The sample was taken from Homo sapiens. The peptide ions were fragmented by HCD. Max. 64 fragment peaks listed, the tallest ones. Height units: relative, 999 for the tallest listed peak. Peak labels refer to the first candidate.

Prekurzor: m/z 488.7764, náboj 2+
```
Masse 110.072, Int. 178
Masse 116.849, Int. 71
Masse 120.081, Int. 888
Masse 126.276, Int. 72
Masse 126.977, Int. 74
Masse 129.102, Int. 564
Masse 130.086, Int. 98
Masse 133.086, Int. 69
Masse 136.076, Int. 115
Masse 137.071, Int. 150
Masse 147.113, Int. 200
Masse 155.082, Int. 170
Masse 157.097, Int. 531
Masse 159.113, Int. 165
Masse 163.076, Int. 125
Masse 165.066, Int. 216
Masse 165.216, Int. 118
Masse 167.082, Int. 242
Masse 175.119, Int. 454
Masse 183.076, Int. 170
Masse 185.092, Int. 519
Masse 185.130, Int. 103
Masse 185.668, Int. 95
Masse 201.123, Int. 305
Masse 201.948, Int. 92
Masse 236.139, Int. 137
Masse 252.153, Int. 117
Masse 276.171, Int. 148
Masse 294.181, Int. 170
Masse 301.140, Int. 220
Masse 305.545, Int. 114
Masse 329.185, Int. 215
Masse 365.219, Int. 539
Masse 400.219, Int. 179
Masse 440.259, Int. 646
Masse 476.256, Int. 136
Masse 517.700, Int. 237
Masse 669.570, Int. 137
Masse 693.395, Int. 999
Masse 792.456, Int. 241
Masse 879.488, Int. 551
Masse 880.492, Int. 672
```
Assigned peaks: 120.08 = immonium F, 129.10 = y1-H2O, 130.09 = y1-NH3, 147.11 = y1, 157.10 = a2, 167.08 = b2-H2O, 185.09 = b2, 201.12 = int(SL), 276.17 = y2-H2O, 294.18 = y2, 365.22 = y3, 400.22 = int(SLQA), 476.26 = y4-NH3, 693.40 = y6, 792.46 = y7, 879.49 = y8
Interpretation: PSVSLQAFK (0.99)
Modifications: none | Formula: C45H73N11O13 | Calculated mass: 975.5389 Da | Share of listed intensity explained: 56% | Cleavages seen: 6 of 8 | Protein: Carboxypeptidase A4 (CPA4, Q9UI42) | Protein's organism: Homo sapiens | Measured neutral mass: 975.538 Da | Residues whose order the peaks leave open: S4-Q6